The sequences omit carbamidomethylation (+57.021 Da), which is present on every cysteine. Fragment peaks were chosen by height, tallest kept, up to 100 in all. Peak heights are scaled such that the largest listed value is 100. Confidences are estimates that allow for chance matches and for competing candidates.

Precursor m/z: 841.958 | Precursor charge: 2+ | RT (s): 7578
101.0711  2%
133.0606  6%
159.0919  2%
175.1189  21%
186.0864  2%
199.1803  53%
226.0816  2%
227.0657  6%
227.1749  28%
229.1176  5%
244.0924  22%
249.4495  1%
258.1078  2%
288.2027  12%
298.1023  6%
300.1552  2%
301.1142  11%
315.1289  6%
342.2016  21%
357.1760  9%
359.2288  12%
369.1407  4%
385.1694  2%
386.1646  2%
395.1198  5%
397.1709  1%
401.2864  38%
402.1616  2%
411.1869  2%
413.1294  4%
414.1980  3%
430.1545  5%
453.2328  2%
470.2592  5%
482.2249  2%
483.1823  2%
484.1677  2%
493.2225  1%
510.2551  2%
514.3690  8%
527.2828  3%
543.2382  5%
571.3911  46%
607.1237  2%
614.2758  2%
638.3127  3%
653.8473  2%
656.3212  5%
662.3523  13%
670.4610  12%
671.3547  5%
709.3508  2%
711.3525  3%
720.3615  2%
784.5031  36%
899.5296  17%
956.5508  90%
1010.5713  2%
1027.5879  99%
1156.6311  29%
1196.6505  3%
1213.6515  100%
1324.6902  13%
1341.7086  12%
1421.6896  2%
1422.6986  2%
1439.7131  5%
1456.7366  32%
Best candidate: LLDQGEAGDNVGILLR, fair, 75% / LLDQGEAGDNVGLLLR, speculative, 25%
Neutral mass: 1681.901 Da
Assigned peaks for the first candidate:
101.0711: immonium Q
175.1189: y1
186.0864: int QG
199.1803: a2
227.1749: b2
229.1176: int LD
244.0924: int DQ
258.1078: int GEA
288.2027: y2
301.1142: int DQG
315.1289: int QGE
342.2016: b3
357.1760: int LDQ
386.1646: int QGEA
401.2864: y3
414.1980: int LDQG
430.1545: int DQGE
453.2328: b4-17
470.2592: b4
510.2551: b5-17
514.3690: y4
527.2828: b5
571.3911: y5
638.3127: b6-18
656.3212: b6
662.3523: y13-18^2+
670.4610: y6
671.3547: y13^2+
709.3508: b7-18
720.3615: y14-17^2+
784.5031: y7
899.5296: y8
956.5508: y9
1027.5879: y10
1156.6311: y11
1213.6515: y12
1324.6902: y13-17
1341.7086: y13
1439.7131: y14-17
1456.7366: y14

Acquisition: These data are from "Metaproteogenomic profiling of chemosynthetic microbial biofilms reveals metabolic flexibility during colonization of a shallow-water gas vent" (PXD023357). Proteins extracted in Laemmli buffer with DTT, sonication, 95 °C, then urea; SDS-PAGE in-gel tryptic digest; label-free nanoLC-MS/MS on C18 with Q Exactive HF, data-dependent top-20 HCD; X!Tandem search against metagenomes. Sample details: organism: microbial mat metagenome (Epsilon- and Gammaproteobacteria); material: filamentous microbial biofilm; setting: shallow-water marine gas vent, about 3 m depth; extract: total protein, Laemmli buffer and urea, in-gel trypsin digest; method: label-free nanoLC-MS/MS, C18, Q Exactive HF, data-dependent acquisition. Enzyme used for proteolysis: trypsin.